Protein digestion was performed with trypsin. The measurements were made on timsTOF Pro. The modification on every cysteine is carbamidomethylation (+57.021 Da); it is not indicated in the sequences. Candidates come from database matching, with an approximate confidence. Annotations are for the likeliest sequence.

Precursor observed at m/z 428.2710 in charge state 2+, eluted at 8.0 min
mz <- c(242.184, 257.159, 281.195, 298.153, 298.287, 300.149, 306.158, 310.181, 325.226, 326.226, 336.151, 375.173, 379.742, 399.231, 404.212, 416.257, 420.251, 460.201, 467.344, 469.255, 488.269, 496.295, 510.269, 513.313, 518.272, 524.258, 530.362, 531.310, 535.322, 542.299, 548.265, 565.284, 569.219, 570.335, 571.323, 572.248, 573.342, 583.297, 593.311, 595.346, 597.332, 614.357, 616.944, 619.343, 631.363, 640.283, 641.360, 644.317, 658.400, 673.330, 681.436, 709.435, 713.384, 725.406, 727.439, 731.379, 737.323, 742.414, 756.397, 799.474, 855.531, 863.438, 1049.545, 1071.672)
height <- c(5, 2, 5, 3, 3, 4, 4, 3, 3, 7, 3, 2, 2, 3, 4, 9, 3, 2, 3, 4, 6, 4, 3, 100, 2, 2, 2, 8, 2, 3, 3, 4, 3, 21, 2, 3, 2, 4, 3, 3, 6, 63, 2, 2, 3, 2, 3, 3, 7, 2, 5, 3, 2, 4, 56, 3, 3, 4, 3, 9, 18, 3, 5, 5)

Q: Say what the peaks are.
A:
- 416.257: y4
- 513.313: y5 +P
- 257.159: y5++
- 614.357: y6 +T
- 727.439: y7 +L
- 242.184: b2 +KL
- 399.231: y4-NH3
- 597.332: y6-NH3
- 709.435: y7-H2O
- 855.531: precursor

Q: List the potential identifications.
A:
  KLTPIGAR, 0.99

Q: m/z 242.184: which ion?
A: Ion b2 is the peak at m/z 242.184: the first 2 residues (KL), charge 1+.

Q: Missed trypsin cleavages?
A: Missed cleavages: 1; C-terminal to K1.

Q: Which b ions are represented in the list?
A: b2.